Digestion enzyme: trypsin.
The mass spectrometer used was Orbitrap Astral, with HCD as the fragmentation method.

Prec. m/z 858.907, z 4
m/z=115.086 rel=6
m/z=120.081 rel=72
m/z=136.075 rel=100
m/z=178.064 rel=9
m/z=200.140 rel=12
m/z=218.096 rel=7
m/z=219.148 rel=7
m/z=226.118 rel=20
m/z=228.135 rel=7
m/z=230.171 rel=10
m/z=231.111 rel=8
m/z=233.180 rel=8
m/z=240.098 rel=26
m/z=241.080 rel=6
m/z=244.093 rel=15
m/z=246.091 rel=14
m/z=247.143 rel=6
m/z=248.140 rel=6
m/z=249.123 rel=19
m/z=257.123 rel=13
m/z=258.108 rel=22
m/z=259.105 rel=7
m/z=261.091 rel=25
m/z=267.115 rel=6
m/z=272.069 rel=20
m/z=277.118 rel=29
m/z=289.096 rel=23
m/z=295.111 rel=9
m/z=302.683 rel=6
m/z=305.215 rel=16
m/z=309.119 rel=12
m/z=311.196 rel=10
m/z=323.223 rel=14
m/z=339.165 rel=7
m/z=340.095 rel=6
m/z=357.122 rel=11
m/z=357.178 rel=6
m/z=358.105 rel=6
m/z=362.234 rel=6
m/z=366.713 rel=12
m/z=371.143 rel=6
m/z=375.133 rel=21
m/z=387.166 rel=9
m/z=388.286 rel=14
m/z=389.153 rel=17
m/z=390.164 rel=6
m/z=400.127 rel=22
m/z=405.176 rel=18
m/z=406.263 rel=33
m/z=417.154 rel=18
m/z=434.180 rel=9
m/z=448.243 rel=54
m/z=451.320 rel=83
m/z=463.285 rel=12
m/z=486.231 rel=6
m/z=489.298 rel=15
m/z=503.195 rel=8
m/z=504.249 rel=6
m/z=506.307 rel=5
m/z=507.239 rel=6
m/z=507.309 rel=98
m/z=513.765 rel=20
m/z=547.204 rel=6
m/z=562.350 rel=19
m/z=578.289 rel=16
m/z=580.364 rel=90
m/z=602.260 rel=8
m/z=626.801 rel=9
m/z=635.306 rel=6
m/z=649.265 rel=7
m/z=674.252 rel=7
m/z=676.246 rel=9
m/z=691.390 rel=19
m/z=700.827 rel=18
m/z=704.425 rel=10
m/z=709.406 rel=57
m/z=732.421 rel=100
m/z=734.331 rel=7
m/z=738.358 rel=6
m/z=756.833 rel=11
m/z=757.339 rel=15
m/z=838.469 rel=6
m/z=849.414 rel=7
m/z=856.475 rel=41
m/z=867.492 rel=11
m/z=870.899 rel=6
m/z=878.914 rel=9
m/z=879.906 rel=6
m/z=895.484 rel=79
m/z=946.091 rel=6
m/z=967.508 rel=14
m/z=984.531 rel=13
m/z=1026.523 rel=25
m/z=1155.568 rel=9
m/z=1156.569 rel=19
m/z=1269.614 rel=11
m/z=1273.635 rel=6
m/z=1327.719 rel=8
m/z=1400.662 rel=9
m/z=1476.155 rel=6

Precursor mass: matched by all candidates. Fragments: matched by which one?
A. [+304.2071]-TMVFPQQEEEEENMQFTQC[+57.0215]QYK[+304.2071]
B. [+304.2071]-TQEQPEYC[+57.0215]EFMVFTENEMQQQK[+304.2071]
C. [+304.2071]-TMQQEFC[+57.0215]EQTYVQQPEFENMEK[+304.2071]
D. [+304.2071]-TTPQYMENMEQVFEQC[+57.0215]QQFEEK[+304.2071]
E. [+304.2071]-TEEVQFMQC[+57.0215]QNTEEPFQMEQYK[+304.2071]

Select D ([+304.2071]-TTPQYMENMEQVFEQC[+57.0215]QQFEEK[+304.2071]). Matched b and y ions stand at 2 for A, 2 for B, 3 for C, 13 for D and 2 for E.

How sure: 99%
Interpreted peaks:
immonium F 120.081
immonium Y 136.075
int(QV-CO) 200.140
int(NM-CO) 218.096
int(VF-CO) 219.148
int(PQ) 226.118
int(QV) 228.135
int(EQ-H2O) 240.098
int(EN) 244.093
int(NM) 246.091
int(VF) 247.143
int(FE-CO) 249.123
int(QQ) 257.123
int(EQ) 258.108
int(ME) 261.091
int(YM-CO) 267.115
int(FE) 277.118
int(QC[+57.0215]) 289.096
int(YM) 295.111
whole tag 305.215
int(EQV-H2O) 339.165
int(MEN-H2O) 357.122
int(EQV) 357.178
int(MEN) 375.133
int(FEQ-H2O) 387.166
int(FEQ) 405.176
b1 406.263
int(QC[+57.0215]Q) 417.154
y1 451.320
b2-H2O 489.298
int(NMEQ) 503.195
int(EQVF) 504.249
b2 507.309
y2-H2O 562.350
y2 580.364
int(PQYME) 649.265
y3-H2O 691.390
a4 704.425
y3 709.406
b4 732.421
y4-H2O 838.469
y4 856.475
a5 867.492
b5 895.484
y5-NH3 967.508
y5 984.531
b6 1026.523
b7 1155.568
b8 1269.614
b9 1400.662